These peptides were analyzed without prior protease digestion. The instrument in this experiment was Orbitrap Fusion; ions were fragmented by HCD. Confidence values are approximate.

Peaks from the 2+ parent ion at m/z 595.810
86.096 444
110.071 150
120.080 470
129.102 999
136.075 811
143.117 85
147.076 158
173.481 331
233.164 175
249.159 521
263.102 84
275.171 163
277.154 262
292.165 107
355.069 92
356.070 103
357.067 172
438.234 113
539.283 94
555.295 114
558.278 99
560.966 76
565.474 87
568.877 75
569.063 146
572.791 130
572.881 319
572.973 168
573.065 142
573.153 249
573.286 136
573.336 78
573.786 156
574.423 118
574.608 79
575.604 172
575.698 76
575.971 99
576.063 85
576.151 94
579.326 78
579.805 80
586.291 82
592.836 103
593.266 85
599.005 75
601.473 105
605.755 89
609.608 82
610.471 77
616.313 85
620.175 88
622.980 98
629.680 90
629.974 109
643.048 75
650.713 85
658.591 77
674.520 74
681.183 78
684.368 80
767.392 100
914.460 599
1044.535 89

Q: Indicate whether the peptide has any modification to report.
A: No, nothing to report.

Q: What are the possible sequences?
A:
* YLFDLTYKQ [very high]

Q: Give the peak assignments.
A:
136.08	imm. Y
914.46	y7
249.16	a2
120.08	imm. F
86.10	imm. L/I
277.15	b2
275.17	y2
147.08	y1
438.23	y3
767.39	y6
539.28	y4
1044.54	b8

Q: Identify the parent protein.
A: WD and tetratricopeptide repeats protein 1 (WDTC1, Q8N5D0), residues 293 to 301.

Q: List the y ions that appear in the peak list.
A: y1, y2, y3, y4, y6 and y7.

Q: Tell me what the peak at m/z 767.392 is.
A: The ion y6 gives the peak at m/z 767.392; it corresponds to the last 6 residues (DLTYKQ), charge 1+.

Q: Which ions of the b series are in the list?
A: b2 and b8.